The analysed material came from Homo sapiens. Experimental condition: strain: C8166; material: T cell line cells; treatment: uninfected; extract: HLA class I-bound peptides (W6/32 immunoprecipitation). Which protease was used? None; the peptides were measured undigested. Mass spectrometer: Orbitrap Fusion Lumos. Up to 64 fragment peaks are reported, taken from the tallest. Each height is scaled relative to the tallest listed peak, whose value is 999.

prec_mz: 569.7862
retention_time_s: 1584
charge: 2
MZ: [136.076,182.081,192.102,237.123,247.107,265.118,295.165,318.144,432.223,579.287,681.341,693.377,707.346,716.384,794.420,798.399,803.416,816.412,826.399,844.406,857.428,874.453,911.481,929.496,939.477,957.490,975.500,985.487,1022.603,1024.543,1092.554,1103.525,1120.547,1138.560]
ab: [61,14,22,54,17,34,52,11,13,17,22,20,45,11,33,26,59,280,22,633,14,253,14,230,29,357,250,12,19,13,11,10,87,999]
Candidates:
1. YTASRQHLY, probability 99%
Modified residues: none
Elemental formula: C51H75N15O15
Calculated mass: 1137.5567 Da
Precursor error: +1.0 ppm
Intensity explained: 92%
Bonds covered: 8 of 8
Protein: Succinate--CoA ligase [ADP/GDP-forming] subunit alpha, mitochondrial (SUCLG1, P53597)
Position in protein: 43-51
Taxon: Homo sapiens
Fragment assignments:
136.076 → immonium Y
182.081 → y1
237.123 → a2
247.107 → b2-H2O
265.118 → b2
295.165 → y2
318.144 → b3-H2O
432.223 → y3
579.287 → b5
707.346 → b6
716.384 → y5
803.416 → y6
816.412 → a7
826.399 → b7-H2O
844.406 → b7
857.428 → y7-NH3
874.453 → y7
929.496 → a8
939.477 → b8-H2O
957.490 → b8
975.500 → y8
1138.560 → prec